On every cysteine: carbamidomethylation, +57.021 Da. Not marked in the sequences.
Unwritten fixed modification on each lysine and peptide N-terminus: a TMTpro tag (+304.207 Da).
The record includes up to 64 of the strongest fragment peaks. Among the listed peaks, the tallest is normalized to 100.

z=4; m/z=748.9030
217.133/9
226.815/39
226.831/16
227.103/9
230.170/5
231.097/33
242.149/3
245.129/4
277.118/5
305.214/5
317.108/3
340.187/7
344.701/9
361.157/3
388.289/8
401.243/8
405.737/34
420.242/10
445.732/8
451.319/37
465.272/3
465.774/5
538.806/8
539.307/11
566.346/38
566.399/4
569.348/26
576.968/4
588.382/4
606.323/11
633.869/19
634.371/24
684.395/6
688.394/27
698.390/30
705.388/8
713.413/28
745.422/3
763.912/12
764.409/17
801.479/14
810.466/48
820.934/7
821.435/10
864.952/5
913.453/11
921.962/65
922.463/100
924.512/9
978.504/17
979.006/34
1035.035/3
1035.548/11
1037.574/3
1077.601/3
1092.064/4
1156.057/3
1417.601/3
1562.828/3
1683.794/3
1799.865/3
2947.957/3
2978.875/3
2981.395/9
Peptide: DWVKEEMNSDLLNPFDK
Conf.: 99%
Modified residues: only the fixed ones
Monoisotopic mass: 2991.5833 Da
Explained intensity: 67%
Measured neutral mass: 2991.583 Da
Marked peaks: 217.133 internal PF-CO; 245.129 internal PF; 305.214 tag ion; 317.108 internal NSD; 405.737 y4²⁺; 420.242 b1; 451.319 y1; 566.346 y2; 569.348 b4²⁺; 606.323 b2; 633.869 b5²⁺; 634.371 b5²⁺ M+1; 698.390 b6²⁺; 705.388 b3; 713.413 y3; 763.912 b7²⁺; 764.409 b7²⁺ M+1; 810.466 y4; 820.934 b8²⁺; 821.435 b8²⁺ M+1; 913.453 b10-NH3²⁺; 921.962 b10²⁺; 922.463 b10²⁺ M+1; 924.512 y5; 978.504 b11²⁺; 979.006 b11²⁺ M+1; 1092.064 b13²⁺

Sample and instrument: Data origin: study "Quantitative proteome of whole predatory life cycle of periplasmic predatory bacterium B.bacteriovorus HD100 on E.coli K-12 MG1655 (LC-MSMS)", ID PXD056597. The origin of the sample is Bdellovibrio bacteriovorus HD100. Sample conditions: strain: HD100 and K-12 MG1655; material: cell pellet; genotype: wild type; medium: Ca/HEPES buffer. Digestion: trypsin. MS used: Orbitrap Fusion Lumos.